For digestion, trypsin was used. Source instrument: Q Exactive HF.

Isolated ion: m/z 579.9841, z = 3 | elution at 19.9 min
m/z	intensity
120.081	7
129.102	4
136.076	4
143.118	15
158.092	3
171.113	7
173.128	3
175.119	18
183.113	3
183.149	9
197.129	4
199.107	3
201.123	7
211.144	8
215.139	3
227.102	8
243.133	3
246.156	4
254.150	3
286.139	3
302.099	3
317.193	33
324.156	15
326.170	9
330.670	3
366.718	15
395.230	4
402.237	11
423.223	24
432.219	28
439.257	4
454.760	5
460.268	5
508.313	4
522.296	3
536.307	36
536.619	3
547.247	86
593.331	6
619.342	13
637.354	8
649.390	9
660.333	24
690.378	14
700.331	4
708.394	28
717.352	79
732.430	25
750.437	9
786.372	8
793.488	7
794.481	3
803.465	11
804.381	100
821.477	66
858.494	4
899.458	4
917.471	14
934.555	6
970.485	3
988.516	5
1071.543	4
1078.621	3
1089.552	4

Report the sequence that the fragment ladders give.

The neutral mass calculated from the precursor m/z 579.9841 and charge 3+ is 1736.930 Da.

y ions: C-terminus first, starting mass water plus a proton (19.018):
y1 175.119: +156.101 = R
y2 246.156: +71.037 = A
y3 317.193: +71.037 = A
y4 432.219: +115.026 = D
y5 547.247: +115.028 = D
y6 660.333: +113.086 = L/I
y7 717.352: +57.019 = G
y8 804.381: +87.029 = S
y9 917.471: +113.090 = L/I
y10 988.516: +71.045 = A
y11 1089.552: +101.036 = T
Spacing between the final y ion and MH+: 648.39 = residues not identified by this step

The b-ion series, read from the N-terminus, with a start of 1.007 (one proton):
b2 211.144: +210.137 = a gap that fits L/I + P (order open)
b(n) 536.307: +325.163 = residues not identified by this step
b(n) 649.390: +113.083 = L/I
b(n) 750.437: +101.047 = T
b(n) 821.477: +71.040 = A
b(n) 934.555: +113.078 = L/I
b(n) 1078.621: +144.066 = a gap that fits G + S (order open)

Reading, N- to C-terminus: <210.137><325.163>LTALSGLDDAAR (unresolved stretches are given as masses). Leu and Ile weigh the same, so both are written L.

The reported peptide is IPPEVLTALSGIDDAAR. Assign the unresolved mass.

The gap of 210.137 is IP, calculated 210.137.
The gap of 325.163 is PEV, calculated 325.164.
Whole peptide: calculated 1736.931 Da, measured 1736.930.

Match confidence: firm
Ion assignments: 804.381: y8 | 547.247: y5 | 717.352: y7 | 821.477: b8 | 536.307: b5 | 317.193: y3 | 432.219: y4 | 732.430: b7-H2O | 660.333: y6 | 423.223: internal PPEV | 175.119: y1 | 143.118: internal GI-CO | 324.156: internal PPE | 917.471: y9 | 803.465: b8-H2O | 649.390: b6 | 183.149: a2 | 326.170: internal PEV | 750.437: b7 | 637.354: internal PPEVLT | 786.372: y8-H2O | 211.144: b2 | 227.102: internal PE | 201.123: internal LS | 171.113: internal GI | 934.555: b9 | 988.516: y10 | 197.129: internal LT-H2O | 1071.543: y11-H2O | 508.313: a5 | 439.257: internal PEVL | 1089.552: y11 | 246.156: y2 | 899.458: y9-H2O | 700.331: y7-NH3 | 970.485: y10-H2O | 302.099: internal DDA | 215.139: internal LT | 173.128: internal LS-CO | 286.139: internal GID | 1078.621: b11 | 199.107: internal PE-CO | 330.670: y6 2+ | 158.092: y1-NH3 | 183.113: internal LS-H2O